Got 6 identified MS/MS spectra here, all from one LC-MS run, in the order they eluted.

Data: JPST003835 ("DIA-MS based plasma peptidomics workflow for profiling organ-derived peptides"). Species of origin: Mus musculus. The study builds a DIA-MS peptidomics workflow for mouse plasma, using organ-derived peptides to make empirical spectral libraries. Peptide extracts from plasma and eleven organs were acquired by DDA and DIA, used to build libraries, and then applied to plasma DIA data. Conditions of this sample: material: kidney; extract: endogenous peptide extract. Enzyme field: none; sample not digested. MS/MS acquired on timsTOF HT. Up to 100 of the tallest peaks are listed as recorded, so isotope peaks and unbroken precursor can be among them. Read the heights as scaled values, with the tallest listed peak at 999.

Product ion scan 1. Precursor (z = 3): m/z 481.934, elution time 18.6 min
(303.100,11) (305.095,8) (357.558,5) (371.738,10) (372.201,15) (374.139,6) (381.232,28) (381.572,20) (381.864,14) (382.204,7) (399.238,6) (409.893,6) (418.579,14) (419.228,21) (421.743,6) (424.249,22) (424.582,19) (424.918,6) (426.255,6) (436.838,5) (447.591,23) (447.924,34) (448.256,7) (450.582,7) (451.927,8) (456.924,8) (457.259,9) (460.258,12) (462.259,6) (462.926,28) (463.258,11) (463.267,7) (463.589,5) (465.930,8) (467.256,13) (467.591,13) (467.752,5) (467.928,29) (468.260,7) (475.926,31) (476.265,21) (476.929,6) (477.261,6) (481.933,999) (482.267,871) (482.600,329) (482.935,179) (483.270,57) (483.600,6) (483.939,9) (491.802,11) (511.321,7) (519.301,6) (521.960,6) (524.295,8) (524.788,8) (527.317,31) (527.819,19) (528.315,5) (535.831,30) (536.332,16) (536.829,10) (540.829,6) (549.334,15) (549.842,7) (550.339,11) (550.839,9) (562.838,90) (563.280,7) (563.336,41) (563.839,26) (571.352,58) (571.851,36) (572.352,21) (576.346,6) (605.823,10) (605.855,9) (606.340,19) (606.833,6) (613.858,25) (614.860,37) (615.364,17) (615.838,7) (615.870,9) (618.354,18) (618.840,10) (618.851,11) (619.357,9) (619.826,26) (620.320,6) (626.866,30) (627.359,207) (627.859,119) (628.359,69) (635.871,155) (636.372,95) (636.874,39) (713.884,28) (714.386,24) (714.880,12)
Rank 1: (+42.01)-MEAATRRRQLLG
Confidence in the match: 99%
Mods: acetylation on the N-terminus
Elemental formula: C59H106N22O18S
Peak assignments: precursor+++ 481.933, precursor+++ M+1 482.267, precursor+++ M+2 482.600, y11-NH3++ 627.359, precursor+++ M+3 482.935, y11++ 635.871, y11-NH3++ M+1 627.859, y11++ M+1 636.372, y10-NH3++ 562.838, y11-NH3++ M+2 628.359, y10++ 571.352, y10-NH3++ M+1 563.336, y11++ M+2 636.874, y10++ M+1 571.851, y9-NH3++ 527.317, precursor-H2O+++ 475.926, y9++ 535.831, y11-H2O++ 626.866, y10+++ 381.232, y10-NH3++ M+2 563.839, b10-NH3++ 619.826, y11+++ 424.249, y10++ M+2 572.352, precursor-H2O+++ M+1 476.265, y9-NH3++ M+1 527.819, y11+++ M+1 424.582, y9++ M+1 536.332, y8-NH3++ 491.802, b2 303.100, y9++ M+2 536.829, y6++ 371.738, b9-NH3++ 563.280, y11+++ M+2 424.918, b3 374.139, y9+++ 357.558

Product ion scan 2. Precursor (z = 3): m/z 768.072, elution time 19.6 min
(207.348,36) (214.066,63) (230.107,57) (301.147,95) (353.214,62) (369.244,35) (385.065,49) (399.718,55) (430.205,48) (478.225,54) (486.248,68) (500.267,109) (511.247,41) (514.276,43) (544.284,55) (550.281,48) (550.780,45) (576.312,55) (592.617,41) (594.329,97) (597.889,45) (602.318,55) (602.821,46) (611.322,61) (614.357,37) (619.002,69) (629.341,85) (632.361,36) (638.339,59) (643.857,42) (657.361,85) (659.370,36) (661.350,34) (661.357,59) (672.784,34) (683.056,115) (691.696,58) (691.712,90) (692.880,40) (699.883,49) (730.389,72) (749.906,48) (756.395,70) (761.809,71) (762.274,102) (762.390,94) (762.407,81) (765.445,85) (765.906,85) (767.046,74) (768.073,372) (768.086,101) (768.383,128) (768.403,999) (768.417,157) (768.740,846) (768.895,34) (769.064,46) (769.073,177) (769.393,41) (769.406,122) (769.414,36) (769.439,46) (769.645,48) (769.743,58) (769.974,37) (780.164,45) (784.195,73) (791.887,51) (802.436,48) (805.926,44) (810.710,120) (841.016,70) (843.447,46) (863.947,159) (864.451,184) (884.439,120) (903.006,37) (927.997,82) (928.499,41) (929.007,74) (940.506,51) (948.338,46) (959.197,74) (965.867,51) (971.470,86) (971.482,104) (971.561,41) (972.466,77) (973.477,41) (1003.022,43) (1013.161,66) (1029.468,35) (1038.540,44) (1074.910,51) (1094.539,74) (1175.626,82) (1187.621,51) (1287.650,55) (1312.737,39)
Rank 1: SAAAFKPVGSTSVKSPSWQRPN
Confidence in the match: 90%
Mods: none
Elemental formula: C102H160N30O31
Peak assignments: precursor+++ M+1 768.403, precursor+++ M+2 768.740, precursor+++ 768.073, y16++ M+1 864.451, precursor+++ M+3 769.073, y16++ 863.947, y7 884.439, b11-H2O++ 500.267, b4 301.147, precursor-NH3+++ 762.390, y8 971.470, b14-H2O++ 657.361, y17++ 927.997, y8 M+1 972.466, y17++ M+2 929.007, y8++ 486.248, y19+++ 691.696, b12-NH3++ 544.284, b6 576.312, b13++ 602.318, b5-H2O 430.205, y9++ 550.281, b16-NH3++ 749.906, b13++ M+1 602.821, y9++ M+1 550.780, y4 514.276, y8 M+2 973.477, y17++ M+1 928.499

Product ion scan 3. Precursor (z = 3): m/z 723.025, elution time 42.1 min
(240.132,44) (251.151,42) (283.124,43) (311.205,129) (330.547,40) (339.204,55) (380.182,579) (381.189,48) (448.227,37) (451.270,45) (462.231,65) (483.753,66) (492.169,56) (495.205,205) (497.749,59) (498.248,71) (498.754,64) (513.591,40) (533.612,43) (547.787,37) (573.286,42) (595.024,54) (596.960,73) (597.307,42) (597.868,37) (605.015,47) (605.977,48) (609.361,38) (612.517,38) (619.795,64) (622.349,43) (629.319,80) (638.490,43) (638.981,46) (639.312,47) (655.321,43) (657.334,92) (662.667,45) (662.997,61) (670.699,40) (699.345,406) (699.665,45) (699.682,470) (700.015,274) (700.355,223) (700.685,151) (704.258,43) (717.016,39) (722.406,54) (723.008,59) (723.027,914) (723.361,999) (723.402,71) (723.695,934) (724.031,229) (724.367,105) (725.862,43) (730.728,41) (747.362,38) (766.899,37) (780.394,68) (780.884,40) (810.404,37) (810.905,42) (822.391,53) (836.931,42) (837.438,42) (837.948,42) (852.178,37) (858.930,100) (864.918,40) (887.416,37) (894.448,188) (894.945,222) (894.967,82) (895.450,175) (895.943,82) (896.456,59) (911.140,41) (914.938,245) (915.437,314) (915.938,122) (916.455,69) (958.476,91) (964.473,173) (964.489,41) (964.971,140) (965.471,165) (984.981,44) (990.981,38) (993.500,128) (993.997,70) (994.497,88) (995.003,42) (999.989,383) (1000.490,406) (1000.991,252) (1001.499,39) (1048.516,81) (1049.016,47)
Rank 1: APAVGQFWHVTDLHLDPTY
Confidence in the match: 99%
Mods: none
Elemental formula: C102H143N25O28
Peak assignments: precursor+++ M+1 723.361, precursor+++ M+2 723.695, precursor+++ 723.027, y3 380.182, y18+++ M+1 699.682, y18+++ 699.345, y17++ M+1 1000.490, y17++ 999.989, y15++ M+1 915.437, y18+++ M+2 700.015, y17++ M+2 1000.991, y15++ 914.938, precursor+++ M+3 724.031, y18+++ M+3 700.355, b16++ M+1 894.945, y4 495.205, b16++ 894.448, b16++ M+2 895.450, y16++ 964.473, y16++ M+2 965.471, y16++ M+1 964.971, b18++ 993.500, y15++ M+2 915.938, b18++ M+2 994.497, y18++ 1048.516, b9++ M+1 498.248, b18++ M+1 993.997, b14++ 780.394, b9++ M+2 498.754, b9++ 497.749, b4 339.204, y13++ 822.391, y18++ M+1 1049.016, b3 240.132, b18-NH3++ 984.981, y2 283.124, b12++ 655.321, b15++ M+1 837.438, b15++ 836.931, b18++ M+3 995.003, precursor-H2O+++ 717.016, y17++ M+3 1001.499, y17-H2O++ 990.981

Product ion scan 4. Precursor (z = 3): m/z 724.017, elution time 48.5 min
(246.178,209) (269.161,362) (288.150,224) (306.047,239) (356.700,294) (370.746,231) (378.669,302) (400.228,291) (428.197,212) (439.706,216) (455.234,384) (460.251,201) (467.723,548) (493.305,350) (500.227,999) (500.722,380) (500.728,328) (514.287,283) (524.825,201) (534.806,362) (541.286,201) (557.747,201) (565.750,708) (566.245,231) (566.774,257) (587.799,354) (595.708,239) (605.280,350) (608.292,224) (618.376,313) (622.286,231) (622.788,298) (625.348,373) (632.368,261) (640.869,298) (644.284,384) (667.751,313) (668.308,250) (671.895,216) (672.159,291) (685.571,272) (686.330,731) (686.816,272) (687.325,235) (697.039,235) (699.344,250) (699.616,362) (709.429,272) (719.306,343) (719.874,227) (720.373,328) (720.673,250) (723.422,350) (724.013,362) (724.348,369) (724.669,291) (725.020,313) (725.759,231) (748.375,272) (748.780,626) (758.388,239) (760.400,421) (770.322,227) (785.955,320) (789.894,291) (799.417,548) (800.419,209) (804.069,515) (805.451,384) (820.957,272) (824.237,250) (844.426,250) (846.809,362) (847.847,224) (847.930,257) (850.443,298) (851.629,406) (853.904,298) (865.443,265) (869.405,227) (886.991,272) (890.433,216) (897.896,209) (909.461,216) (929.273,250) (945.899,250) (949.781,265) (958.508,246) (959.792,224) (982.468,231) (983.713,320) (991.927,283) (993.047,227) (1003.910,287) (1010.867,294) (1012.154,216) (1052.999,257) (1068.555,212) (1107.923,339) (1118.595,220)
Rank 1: MIFHAFHDMIQLMNTAHL
Confidence in the match: 90%
Mods: none
Elemental formula: C98H148N26O24S3
Peak assignments: b8++ 500.227, y6 686.330, b9++ 565.750, y7 799.417, y8-H2O++ 455.234, y2 269.161, b8++ M+1 500.728, b10++ M+1 622.788, b10++ 622.286, y8-H2O 909.461, y7 M+1 800.419

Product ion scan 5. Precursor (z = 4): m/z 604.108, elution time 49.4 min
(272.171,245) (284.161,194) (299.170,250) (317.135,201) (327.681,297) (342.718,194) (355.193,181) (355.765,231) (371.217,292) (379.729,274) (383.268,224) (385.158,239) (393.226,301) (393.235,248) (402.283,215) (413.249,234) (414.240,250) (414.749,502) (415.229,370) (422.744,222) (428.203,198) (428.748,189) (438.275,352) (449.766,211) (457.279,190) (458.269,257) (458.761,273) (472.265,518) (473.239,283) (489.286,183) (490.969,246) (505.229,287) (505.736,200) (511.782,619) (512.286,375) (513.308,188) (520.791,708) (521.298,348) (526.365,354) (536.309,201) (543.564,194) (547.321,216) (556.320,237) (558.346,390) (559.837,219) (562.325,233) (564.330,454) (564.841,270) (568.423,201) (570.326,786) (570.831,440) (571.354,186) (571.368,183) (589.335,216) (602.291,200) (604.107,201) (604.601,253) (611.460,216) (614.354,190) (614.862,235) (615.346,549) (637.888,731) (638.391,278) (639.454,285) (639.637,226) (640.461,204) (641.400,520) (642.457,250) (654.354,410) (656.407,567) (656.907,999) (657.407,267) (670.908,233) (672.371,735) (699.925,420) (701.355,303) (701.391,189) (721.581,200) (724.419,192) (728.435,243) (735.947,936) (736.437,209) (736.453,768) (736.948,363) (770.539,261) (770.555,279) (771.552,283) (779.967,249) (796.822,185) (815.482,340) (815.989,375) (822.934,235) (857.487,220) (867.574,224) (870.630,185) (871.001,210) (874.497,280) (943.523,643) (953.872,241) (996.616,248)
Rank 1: GSAKAKELASPVFEEVKKLVGIL
Confidence in the match: 99%
Mods: none
Elemental formula: C111H189N27O32
Peak assignments: y13++ 735.947, b12++ 570.326, y13++ M+1 736.453, b7 672.371, y11++ 637.888, b11++ 520.791, b10 943.523, b11-H2O++ 511.782, b10++ 472.265, b12++ M+1 570.831, b7-H2O 654.354, b11-H2O++ M+1 512.286, b5 415.229, y13++ M+2 736.948, int(PVFEEV) 701.355, b8++ 393.226, b7-H2O++ 327.681, int(VFEE) 505.229, int(PVFE) 473.239, y7 770.555, y11++ M+1 638.391, y6 642.457, y13+++ 490.969, b6++ 272.171, y4-H2O 383.268, precursor++++ 604.107, int(SPV) 284.161, int(KAKE) 457.279, b9++ 428.748

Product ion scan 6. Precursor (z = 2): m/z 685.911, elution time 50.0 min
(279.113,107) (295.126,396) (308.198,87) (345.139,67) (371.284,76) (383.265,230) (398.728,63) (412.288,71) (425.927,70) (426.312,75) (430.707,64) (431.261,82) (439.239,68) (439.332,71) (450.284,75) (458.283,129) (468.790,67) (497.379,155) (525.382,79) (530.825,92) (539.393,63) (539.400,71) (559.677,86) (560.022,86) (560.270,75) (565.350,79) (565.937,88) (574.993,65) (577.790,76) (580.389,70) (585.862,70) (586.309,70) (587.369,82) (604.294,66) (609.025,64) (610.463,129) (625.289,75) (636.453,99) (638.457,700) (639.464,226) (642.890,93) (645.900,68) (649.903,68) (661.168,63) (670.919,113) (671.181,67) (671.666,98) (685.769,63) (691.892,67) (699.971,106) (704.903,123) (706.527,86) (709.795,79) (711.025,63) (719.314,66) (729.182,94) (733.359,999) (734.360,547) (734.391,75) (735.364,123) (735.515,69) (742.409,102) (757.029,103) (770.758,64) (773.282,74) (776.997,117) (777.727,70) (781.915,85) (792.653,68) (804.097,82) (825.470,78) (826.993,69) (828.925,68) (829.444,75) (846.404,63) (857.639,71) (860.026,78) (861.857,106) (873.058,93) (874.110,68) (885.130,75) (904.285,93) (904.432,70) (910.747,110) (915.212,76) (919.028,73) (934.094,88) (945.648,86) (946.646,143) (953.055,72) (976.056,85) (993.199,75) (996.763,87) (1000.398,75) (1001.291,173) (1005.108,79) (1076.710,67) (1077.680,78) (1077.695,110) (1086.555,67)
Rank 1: AKIIIVPPIMFE
Confidence in the match: 99%
Mods: none
Elemental formula: C67H111N13O15S
Peak assignments: y6 733.359, b6 638.457, y6 M+1 734.360, y2 295.126, b6 M+1 639.464, a6 610.463, y6 M+2 735.364, int(PPI) 308.198, b9 945.648, b4 426.312, int(PPIMF) 586.309, b7 735.515, int(PPIM) 439.239, b10 1076.710, b5 539.393